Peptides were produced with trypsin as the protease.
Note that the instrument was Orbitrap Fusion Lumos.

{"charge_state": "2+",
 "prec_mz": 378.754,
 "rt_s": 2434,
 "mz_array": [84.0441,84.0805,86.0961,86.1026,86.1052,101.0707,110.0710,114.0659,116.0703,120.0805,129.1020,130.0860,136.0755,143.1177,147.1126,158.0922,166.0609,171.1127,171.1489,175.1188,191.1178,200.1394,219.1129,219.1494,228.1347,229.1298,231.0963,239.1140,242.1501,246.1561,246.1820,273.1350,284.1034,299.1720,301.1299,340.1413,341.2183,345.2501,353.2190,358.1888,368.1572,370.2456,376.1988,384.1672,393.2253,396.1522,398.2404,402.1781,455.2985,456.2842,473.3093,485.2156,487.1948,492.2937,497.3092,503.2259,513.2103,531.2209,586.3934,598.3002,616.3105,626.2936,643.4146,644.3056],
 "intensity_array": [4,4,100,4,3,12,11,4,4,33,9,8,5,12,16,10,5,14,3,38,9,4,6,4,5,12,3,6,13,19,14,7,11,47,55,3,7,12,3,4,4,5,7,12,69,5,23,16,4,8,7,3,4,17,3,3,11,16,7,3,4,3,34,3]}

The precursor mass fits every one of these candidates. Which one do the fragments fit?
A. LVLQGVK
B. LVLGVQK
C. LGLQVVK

Which one? C, LGLQVVK. The counts of b and y ions that match are 3 for A, 2 for B and 7 for C.

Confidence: 0.99
Peak identities: immonium Q-NH3 84.0441; immonium K-NH3 84.0805; immonium L/I 86.0961; immonium Q 101.0707; y1-H2O 129.1020; y1-NH3 130.0860; a2 143.1177; y1 147.1126; b2 171.1127; y2 246.1820; int. GLQ 299.1720; int. LQV 341.2183; y3 345.2501; int. GLQV 398.2404; y4-H2O 455.2985; y4-NH3 456.2842; y4 473.3093; y5 586.3934; y6 643.4146
Likely co-fragmented peptide: YHTEIVFAR, charge 3, m/z 379.20; its peaks: y1 175.1188; y2 246.1561; b2 301.1299; y3 393.2253; b3 402.1781; y4 492.2937; b4 531.2209; b5 644.3056